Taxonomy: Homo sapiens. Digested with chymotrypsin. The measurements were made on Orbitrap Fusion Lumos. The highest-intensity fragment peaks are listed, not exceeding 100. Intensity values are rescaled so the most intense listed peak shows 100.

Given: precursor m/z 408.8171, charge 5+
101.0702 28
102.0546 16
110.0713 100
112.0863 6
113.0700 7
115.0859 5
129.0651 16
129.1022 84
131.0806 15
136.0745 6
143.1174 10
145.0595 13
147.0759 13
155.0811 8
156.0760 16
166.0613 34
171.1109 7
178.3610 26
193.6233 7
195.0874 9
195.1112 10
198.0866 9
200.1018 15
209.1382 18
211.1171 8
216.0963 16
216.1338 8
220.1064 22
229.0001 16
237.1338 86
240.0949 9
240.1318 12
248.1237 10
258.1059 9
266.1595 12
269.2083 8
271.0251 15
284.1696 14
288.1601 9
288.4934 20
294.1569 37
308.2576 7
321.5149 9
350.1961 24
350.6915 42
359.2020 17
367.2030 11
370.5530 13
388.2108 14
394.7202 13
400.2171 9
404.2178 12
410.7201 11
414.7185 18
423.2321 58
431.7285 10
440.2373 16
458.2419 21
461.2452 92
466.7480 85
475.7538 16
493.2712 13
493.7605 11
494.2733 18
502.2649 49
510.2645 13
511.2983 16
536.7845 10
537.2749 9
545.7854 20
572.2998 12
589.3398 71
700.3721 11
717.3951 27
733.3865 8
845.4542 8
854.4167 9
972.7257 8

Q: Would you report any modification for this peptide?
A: Modifications to report: none.

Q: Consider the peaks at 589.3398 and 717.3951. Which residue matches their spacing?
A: gap=128.0553; residue=glutamine (Q); residue mass=128.0586

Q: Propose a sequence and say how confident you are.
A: VHGLSKEQASASGAQKGRTQ (confident, 99%)

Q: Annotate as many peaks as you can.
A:
110.0713 imm(H)
461.2452 y4
237.1338 b2
466.7480 y9(2+)
589.3398 y5
423.2321 y8(2+)
502.2649 y10(2+)
350.6915 y6-17(2+)
294.1569 b3
101.0702 imm(Q)
717.3951 y6
350.1961 y6-18(2+)
545.7854 y11(2+)
414.7185 y8-17(2+)
209.1382 a2
494.2733 b5
359.2020 y6(2+)
440.2373 b8(2+)
102.0546 imm(E)
475.7538 b9(2+)
216.0963 int(ASG)
129.0651 y1-18
200.1018 int(QA)
510.2645 b10-18(2+)
394.7202 y7(2+)
145.0595 int(SG)
147.0759 y1
572.2998 y12-18(2+)
404.2178 y3
266.1595 a3
367.2030 b7-18(2+)
700.3721 y6-17
248.1237 y2
143.1174 int(GL-28)
536.7845 y11-18(2+)
431.7285 b8-17(2+)
240.0949 int(EQ-18)
195.0874 int(HG)
258.1059 int(EQ)
537.2749 y11-17(2+)
198.0866 int(ASG-18)
216.1338 int(SK)
733.3865 b7-18
845.4542 y8
171.1109 int(GL)
112.0863 imm(R-17)

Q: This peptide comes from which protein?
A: Semenogelin-2 (SEMG2, Q02383), residues 168 to 187.

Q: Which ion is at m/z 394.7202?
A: The signal at m/z 394.7202 is annotated y7(2+): the last 7 residues (AQKGRTQ), charge 2+.